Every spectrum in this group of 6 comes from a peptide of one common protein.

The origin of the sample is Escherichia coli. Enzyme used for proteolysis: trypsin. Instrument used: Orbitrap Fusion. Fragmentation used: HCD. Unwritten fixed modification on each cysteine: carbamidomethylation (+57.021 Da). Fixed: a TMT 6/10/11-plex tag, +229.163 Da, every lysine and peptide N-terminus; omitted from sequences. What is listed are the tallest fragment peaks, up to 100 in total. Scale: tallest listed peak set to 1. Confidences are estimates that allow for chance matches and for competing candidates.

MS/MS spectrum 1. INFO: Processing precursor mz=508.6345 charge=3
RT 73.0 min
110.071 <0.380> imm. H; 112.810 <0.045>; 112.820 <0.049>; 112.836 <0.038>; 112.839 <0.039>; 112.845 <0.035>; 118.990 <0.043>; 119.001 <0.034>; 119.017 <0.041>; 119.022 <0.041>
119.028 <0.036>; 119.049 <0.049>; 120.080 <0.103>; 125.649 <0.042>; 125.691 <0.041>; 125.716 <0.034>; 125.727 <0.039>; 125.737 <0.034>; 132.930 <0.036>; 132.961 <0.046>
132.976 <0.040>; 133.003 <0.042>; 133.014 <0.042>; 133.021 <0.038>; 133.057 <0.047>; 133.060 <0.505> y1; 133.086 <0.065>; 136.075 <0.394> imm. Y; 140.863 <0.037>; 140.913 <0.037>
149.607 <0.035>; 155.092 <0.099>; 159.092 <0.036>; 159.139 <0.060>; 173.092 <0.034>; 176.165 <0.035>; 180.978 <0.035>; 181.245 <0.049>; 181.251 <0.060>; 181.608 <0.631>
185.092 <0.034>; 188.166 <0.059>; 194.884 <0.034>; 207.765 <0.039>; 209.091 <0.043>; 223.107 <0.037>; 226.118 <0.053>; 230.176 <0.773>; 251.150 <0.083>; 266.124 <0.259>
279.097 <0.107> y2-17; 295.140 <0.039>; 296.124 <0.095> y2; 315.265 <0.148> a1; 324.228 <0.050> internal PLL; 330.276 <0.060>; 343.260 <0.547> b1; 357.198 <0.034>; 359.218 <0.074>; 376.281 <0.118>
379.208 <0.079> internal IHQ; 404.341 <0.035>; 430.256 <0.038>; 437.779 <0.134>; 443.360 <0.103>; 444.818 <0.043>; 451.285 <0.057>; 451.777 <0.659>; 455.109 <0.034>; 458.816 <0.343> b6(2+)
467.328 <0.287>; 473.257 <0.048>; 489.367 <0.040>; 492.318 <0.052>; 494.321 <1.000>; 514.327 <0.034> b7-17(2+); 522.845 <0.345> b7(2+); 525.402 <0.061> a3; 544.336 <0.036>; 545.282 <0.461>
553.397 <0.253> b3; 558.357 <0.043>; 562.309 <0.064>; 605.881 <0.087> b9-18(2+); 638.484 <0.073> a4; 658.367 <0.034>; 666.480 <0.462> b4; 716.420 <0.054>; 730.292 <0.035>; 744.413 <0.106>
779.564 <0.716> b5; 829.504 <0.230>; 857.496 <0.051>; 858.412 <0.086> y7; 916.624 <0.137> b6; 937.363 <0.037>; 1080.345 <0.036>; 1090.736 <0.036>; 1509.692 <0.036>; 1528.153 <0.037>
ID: IPLLIHQPSYN - near certain, 99%

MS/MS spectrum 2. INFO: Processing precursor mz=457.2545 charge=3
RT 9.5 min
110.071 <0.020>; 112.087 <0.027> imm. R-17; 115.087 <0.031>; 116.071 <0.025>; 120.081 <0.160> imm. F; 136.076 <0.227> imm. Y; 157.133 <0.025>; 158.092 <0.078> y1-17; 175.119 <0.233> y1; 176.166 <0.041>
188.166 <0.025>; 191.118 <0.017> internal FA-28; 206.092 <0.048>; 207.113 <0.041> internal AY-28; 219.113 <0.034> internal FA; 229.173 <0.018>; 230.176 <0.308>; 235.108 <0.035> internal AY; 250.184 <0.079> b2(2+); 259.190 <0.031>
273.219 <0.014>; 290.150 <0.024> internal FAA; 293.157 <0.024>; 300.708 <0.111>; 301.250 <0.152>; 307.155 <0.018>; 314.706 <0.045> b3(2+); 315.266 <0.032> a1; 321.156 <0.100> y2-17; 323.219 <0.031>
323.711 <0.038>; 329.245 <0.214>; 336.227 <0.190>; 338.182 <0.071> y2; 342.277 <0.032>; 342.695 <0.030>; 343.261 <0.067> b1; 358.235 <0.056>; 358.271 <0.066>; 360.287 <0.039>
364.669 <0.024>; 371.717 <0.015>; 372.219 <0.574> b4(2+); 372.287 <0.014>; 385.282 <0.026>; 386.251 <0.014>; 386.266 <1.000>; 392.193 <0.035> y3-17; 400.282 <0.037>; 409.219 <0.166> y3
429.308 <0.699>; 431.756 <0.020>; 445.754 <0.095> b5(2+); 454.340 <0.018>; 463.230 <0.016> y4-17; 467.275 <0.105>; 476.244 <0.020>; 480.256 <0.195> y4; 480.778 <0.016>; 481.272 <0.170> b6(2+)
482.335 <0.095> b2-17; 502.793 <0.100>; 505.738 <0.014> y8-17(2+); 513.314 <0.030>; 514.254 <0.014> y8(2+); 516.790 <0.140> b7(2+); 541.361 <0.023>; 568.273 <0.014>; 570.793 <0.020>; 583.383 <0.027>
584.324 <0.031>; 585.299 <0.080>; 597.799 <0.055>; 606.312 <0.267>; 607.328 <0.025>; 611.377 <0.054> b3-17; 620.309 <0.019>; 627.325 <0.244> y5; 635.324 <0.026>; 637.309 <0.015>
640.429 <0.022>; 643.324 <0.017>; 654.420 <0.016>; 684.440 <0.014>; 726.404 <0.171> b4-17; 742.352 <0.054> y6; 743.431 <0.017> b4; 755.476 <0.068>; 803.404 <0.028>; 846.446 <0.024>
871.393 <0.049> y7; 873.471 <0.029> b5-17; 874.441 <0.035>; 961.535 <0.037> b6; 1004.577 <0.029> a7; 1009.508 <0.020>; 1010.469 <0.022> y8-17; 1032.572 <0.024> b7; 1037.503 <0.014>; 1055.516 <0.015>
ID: LREDFAAYR - near certain, 99%

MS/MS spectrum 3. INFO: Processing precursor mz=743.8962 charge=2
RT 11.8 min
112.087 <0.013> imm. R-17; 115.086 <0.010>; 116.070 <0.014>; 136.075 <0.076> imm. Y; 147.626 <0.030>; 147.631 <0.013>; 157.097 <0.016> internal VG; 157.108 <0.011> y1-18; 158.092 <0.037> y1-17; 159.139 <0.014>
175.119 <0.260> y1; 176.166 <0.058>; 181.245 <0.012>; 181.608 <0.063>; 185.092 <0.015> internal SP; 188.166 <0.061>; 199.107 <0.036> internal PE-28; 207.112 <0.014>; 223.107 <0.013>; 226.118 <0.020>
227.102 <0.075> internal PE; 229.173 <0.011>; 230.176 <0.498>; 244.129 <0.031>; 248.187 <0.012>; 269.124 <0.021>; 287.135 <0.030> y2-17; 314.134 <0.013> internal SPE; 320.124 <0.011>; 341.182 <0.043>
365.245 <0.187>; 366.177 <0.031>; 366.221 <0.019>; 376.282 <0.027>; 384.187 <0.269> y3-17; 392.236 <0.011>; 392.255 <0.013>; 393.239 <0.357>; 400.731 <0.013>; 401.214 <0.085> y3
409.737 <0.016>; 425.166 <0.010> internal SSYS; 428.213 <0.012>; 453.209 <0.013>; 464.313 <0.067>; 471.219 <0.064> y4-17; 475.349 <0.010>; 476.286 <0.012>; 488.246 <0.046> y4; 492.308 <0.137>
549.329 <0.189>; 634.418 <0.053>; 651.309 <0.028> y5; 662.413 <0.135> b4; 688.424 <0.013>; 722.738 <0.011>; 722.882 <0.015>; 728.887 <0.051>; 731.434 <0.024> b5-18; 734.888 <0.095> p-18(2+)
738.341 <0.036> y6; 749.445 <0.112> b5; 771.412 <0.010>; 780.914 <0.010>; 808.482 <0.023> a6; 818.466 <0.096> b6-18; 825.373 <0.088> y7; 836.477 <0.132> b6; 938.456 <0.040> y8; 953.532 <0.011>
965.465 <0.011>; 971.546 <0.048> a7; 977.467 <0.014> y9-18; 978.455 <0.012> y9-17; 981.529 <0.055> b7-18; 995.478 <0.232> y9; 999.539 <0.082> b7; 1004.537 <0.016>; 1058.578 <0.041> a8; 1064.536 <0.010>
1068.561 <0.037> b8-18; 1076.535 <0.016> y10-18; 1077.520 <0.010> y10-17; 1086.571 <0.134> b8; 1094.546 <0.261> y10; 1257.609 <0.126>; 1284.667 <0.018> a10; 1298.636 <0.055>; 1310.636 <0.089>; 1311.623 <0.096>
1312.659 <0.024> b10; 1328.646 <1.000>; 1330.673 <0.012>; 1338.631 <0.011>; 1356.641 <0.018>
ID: YVGISSYSPER - near certain, 99%

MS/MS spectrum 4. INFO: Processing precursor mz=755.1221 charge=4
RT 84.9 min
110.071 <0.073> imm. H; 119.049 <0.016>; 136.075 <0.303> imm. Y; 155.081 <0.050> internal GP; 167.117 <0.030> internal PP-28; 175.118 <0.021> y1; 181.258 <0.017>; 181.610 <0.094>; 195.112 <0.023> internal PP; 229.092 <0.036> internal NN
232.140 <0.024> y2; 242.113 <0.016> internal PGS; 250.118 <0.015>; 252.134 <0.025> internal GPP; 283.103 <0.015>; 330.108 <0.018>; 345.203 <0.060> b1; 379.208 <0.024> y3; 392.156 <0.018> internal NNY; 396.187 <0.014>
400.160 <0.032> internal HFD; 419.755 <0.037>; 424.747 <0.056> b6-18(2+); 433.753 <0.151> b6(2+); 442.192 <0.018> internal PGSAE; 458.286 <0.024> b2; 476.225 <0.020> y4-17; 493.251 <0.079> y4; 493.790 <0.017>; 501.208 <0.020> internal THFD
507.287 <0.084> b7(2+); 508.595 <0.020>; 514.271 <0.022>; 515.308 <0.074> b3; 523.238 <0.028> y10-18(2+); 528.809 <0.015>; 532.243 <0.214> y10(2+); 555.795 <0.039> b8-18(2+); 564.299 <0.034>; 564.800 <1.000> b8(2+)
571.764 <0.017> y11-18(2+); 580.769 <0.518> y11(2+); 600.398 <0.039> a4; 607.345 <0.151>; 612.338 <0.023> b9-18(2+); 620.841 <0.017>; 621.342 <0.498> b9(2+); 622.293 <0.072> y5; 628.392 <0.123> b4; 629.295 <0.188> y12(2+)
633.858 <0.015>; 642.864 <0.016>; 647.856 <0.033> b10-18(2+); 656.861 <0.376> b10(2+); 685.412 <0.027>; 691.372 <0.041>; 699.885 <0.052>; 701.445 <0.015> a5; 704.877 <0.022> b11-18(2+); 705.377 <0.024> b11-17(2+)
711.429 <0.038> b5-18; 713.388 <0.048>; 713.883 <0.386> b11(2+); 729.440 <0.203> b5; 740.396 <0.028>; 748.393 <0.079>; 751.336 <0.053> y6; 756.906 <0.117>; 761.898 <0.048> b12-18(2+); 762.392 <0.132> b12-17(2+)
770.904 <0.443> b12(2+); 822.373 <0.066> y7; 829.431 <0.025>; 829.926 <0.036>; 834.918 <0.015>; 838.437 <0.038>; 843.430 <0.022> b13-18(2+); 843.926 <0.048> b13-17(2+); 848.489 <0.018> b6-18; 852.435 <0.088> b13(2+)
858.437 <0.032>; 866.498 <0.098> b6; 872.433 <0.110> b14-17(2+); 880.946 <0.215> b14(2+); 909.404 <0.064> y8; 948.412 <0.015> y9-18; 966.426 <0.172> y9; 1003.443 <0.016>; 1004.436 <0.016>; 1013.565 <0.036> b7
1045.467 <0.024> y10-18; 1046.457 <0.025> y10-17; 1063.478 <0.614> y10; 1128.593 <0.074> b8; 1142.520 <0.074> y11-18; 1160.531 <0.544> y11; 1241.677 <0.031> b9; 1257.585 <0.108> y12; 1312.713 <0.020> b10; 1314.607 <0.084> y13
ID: DLGITHFDLANNYGPPPGSAEENFGR - near certain, 99%

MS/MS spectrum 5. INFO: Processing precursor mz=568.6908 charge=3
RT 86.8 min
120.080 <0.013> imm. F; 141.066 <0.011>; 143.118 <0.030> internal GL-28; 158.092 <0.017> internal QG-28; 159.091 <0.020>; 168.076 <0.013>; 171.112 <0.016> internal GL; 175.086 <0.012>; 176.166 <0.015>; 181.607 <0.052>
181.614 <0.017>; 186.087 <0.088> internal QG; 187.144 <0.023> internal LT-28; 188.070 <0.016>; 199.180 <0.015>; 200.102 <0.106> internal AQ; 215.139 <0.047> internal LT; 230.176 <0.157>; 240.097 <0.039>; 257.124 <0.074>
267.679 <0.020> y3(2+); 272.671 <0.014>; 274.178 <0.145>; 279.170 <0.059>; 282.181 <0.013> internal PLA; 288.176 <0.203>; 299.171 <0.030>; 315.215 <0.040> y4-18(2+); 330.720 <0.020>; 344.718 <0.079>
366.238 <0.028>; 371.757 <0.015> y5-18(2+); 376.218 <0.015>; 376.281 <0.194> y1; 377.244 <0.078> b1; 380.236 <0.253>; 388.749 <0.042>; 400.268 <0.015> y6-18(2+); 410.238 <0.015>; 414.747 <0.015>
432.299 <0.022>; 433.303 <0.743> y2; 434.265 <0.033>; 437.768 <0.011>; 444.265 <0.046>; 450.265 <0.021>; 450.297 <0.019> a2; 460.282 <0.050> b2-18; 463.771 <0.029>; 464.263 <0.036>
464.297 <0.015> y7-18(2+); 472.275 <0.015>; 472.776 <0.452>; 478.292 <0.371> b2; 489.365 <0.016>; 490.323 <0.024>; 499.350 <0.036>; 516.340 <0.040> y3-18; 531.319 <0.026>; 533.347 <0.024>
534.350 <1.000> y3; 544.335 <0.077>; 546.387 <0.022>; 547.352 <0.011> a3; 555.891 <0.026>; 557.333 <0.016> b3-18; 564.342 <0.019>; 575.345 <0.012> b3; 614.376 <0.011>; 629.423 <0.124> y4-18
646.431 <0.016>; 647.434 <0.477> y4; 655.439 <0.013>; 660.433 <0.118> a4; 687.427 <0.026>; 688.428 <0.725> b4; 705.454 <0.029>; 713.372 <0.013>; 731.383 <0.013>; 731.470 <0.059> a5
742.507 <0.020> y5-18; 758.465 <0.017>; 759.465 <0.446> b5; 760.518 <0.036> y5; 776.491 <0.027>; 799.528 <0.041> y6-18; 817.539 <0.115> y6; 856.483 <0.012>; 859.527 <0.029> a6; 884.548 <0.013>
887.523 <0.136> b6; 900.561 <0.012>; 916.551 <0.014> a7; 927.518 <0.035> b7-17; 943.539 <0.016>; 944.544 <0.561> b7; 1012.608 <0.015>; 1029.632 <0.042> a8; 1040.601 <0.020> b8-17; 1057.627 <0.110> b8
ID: FTPLAQGLLTGK - near certain, 99%

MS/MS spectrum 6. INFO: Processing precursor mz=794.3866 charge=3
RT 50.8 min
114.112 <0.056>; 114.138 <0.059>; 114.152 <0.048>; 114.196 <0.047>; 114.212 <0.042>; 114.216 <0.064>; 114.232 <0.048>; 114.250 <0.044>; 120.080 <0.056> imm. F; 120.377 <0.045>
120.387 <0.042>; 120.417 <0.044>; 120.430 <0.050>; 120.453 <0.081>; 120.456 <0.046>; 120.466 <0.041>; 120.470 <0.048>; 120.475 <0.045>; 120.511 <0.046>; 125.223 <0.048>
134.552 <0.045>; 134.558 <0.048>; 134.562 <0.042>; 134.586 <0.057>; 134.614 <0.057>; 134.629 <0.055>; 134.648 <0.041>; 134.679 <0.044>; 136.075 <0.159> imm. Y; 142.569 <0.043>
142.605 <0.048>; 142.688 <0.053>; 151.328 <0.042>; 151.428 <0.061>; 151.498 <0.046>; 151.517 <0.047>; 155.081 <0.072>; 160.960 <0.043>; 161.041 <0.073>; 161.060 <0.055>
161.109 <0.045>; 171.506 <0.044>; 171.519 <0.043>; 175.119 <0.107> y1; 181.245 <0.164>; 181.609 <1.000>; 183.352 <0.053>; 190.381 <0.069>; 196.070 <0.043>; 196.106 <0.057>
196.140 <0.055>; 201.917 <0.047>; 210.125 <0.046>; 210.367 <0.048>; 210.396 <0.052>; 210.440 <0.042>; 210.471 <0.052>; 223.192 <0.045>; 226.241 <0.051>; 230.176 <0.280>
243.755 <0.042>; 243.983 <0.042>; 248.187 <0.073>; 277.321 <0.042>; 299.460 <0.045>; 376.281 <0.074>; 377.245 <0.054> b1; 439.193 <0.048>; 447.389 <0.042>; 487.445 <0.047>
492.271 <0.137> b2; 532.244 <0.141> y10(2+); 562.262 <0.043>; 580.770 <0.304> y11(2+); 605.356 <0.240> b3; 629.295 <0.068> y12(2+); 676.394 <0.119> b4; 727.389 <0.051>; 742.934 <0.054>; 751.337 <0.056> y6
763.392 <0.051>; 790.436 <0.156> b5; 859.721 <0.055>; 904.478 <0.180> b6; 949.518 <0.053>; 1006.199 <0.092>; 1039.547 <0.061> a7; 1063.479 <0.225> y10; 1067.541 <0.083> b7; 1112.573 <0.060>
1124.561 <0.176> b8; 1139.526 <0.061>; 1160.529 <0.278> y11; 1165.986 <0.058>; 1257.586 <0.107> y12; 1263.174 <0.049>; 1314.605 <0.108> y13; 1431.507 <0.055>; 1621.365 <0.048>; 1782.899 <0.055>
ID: FDLANNYGPPPGSAEENFGR - near certain, 99%

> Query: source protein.
L-glyceraldehyde 3-phosphate reductase (gpr, Q8X529).

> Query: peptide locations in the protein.
DLGITHFDLANNYGPPPGSAEENFGR (54-79), FDLANNYGPPPGSAEENFGR (60-79), LREDFAAYR (81-89), YVGISSYSPER (164-174), IPLLIHQPSYN (187-197), FTPLAQGLLTGK (222-233).

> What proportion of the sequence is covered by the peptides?
20% of the protein: 69 of 346 residues.